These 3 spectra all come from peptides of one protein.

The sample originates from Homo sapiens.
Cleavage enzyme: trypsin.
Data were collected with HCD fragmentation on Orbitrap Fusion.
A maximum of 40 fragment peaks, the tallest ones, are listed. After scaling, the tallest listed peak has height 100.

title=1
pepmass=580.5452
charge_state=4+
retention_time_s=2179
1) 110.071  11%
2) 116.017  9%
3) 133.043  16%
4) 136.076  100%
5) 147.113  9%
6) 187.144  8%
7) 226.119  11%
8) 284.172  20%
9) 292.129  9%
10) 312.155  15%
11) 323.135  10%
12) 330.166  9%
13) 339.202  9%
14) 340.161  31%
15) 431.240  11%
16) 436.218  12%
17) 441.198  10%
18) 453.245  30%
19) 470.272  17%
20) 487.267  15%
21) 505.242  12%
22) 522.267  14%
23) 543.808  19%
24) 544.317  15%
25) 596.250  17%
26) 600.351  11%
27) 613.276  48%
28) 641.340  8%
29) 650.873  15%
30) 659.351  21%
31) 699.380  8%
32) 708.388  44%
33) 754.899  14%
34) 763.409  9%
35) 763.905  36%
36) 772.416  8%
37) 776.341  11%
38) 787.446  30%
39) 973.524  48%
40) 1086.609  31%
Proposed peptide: NPQLC[Carbamidomethyl]YQDTILWKDIFHK
Assignment confidence: 99%
Alternatives: -
Labelled peaks: y1 = 147.113; y2 = 284.172; y3 = 431.240; y5 = 659.351; y6 = 787.446; y7 = 973.524; y7(2+) = 487.267; y8 = 1086.609; y8(2+) = 543.808; y9(2+) = 600.351; y10(2+) = 650.873; y11(2+) = 708.388; y12(2+) = 772.416; b3 = 340.161; b4 = 453.245; b5 = 613.276; b6 = 776.341; y5-18 = 641.340; y11-18(2+) = 699.380; y12-18(2+) = 763.409; y12-17(2+) = 763.905; b3-17 = 323.135; b4-17 = 436.218; b5-17 = 596.250; int. PQ = 226.119; int. YQ = 292.129; int. DTI-18 = 312.155; int. DTI = 330.166; int. PQL = 339.202; H immonium = 110.071; C(cam) immonium = 133.043; Y immonium = 136.076

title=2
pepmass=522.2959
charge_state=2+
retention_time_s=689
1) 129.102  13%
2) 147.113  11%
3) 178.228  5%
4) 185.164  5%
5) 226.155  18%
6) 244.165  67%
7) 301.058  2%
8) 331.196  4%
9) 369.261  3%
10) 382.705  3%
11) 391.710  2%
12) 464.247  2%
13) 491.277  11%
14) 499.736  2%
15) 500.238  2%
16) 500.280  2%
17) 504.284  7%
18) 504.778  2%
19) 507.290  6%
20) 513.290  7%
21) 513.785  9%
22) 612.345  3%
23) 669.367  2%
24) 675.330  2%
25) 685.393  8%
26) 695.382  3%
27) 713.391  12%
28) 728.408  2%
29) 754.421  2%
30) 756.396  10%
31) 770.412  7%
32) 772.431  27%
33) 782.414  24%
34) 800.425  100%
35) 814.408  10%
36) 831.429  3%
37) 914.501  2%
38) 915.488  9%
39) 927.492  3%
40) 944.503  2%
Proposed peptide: VLRENTSPK
Assignment confidence: 99%
Alternatives: -
Labelled peaks: y1 = 147.113; y2 = 244.165; y3 = 331.196; y6 = 675.330; y7 = 831.429; b3 = 369.261; b5 = 612.345; b6 = 713.391; b7 = 800.425; y1-18 = 129.102; y2-18 = 226.155; y7-17 = 814.408; y8-17 = 927.492; y8-17(2+) = 464.247; b6-18 = 695.382; b7-18 = 782.414; b7-18(2+) = 391.710; a2 = 185.164; a6 = 685.393; a7 = 772.431; p-18(2+) = 513.290; p-17(2+) = 513.785

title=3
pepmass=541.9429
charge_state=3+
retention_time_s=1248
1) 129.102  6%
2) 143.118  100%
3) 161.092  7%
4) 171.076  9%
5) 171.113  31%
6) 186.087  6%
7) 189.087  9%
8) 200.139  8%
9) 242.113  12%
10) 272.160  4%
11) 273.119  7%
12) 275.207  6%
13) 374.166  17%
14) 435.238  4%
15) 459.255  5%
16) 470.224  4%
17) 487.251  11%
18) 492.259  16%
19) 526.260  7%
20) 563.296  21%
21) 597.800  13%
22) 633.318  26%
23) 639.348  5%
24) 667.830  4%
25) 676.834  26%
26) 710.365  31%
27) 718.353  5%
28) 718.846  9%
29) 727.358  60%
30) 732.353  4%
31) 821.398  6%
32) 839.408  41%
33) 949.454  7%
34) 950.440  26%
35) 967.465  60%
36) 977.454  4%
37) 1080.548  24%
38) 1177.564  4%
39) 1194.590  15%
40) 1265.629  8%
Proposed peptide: AVTSANIQEFAGC[Carbamidomethyl]KK
Assignment confidence: 99%
Alternatives: -
Labelled peaks: y2 = 275.207; y3 = 435.238; y4 = 492.259; y5 = 563.296; y6 = 710.365; y7 = 839.408; y8 = 967.465; y9 = 1080.548; y10 = 1194.590; y10(2+) = 597.800; y11 = 1265.629; y11(2+) = 633.318; y12(2+) = 676.834; y13(2+) = 727.358; b2 = 171.113; b3 = 272.160; y1-18 = 129.102; y7-18 = 821.398; y8-18 = 949.454; y8-17 = 950.440; y10-17 = 1177.564; y12-18(2+) = 667.830; y13-18(2+) = 718.353; y13-17(2+) = 718.846; b6-18 = 526.260; b7-18 = 639.348; a2 = 143.118; int. TS-28 = 161.092; int. TS-18 = 171.076; int. AN = 186.087; int. TS = 189.087; int. SAN = 273.119; int. TSAN = 374.166

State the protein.
Receptor tyrosine-protein kinase erbB-2 (ERBB2, P04626).

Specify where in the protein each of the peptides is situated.
NPQLCYQDTILWKDIFHK (158-175), AVTSANIQEFAGCKK (355-369), VLRENTSPK (754-762).

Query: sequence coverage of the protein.
Sequence coverage: 42/1255 residues, 3%.